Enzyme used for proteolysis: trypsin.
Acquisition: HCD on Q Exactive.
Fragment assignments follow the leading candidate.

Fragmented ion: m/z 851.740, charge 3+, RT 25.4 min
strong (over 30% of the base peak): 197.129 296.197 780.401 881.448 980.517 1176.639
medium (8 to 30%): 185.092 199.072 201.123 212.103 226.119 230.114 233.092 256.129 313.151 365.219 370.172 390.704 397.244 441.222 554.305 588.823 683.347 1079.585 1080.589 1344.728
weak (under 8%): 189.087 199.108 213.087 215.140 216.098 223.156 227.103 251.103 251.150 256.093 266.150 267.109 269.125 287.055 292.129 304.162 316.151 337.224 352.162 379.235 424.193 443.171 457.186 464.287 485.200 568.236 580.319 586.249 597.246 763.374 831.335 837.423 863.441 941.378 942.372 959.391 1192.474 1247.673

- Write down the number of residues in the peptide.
  Number of residues: 25.

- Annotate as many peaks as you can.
  y2 +ER = 304.16, y3 +H = 441.22, y4 +I = 554.31, y5 +E = 683.35, y6 +P = 780.40, y6 2+ = 390.70, y7 +T = 881.45, y8 +V = 980.52, y9 +V = 1079.59, y10 +P = 1176.64, y10 2+ = 588.82, y11 +A = 1247.67, y12 +P = 1344.73, b5 = 485.20, b6 +T = 586.25, b9 +GGM = 831.34, b11 +GA = 959.39, y3-NH3 = 424.19, y6-NH3 = 763.37, y7-H2O = 863.44, b2-H2O = 199.07, b3-H2O = 256.09, b6-H2O = 568.24, b11-H2O = 941.38, b11-NH3 = 942.37, a2 = 189.09, int SP = 185.09, int PV = 197.13, int TP = 199.11, int VT = 201.12, int PN = 212.10, int NT = 216.10, int IH-CO = 223.16, int PE = 227.10, int YS-H2O = 233.09, int YS = 251.10, int IH = 251.15, int TGP = 256.13, int PAP = 266.15, int HE = 267.11, int GPN = 269.13, int GAY = 292.13, int PVV = 296.20, int PNT = 313.15, int PAPV = 365.22, int TGPN = 370.17, int PVVT = 397.24, int PAPVV = 464.29, y9 iso1 = 1080.59

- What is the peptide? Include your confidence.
    DTGPNTGGMGAYSPAPVVTPEIHER 99%